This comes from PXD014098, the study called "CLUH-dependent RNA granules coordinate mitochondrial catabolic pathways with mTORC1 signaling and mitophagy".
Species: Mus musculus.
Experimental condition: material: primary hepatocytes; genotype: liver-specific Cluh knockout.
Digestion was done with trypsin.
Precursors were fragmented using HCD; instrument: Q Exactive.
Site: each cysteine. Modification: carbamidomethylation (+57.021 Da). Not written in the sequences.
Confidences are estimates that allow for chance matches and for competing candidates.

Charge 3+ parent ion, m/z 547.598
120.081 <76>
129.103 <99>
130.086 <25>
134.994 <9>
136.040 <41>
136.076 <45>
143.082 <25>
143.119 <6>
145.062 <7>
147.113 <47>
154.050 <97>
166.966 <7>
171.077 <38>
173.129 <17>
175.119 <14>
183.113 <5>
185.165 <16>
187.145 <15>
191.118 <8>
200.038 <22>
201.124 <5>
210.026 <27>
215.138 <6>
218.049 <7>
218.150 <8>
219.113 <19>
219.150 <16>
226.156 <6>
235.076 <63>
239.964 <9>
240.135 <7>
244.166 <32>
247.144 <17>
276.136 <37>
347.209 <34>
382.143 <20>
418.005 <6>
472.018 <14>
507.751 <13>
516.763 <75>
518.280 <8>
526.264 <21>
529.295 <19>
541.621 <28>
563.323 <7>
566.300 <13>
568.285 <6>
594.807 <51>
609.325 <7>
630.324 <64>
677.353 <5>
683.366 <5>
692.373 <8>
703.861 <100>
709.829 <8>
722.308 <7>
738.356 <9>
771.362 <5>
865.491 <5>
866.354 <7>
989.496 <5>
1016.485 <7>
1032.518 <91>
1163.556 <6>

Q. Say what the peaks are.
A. y1 at 147.113 | y2 at 244.166 | y9 at 1032.518 | y9++ at 516.763 | y10++ at 566.300 | y11++ at 594.807 | y12++ at 630.324 | y13++ at 703.861 | b2 at 235.076 | b3 at 382.143 | y1-H2O at 129.103 | y1-NH3 at 130.086 | y2-H2O at 226.156 | b2-CH4SO at 171.077 | parent-CH4SO+++ at 526.264 | internal FA-CO at 191.118 | internal FA at 219.113 | internal FAG at 276.136 | Imm-F at 120.081

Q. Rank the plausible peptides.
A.
- SM(ox)FAGVPTMRESSPK (very high)

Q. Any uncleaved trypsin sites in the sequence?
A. 1 left uncut: after R10.

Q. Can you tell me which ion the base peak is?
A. The ion observed at m/z 703.861 is y13++. It represents the last 13 residues (FAGVPTMRESSPK), charge 2+.

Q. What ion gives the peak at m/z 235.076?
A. m/z 235.076 represents b2, namely the first 2 residues (SM), charge 1+.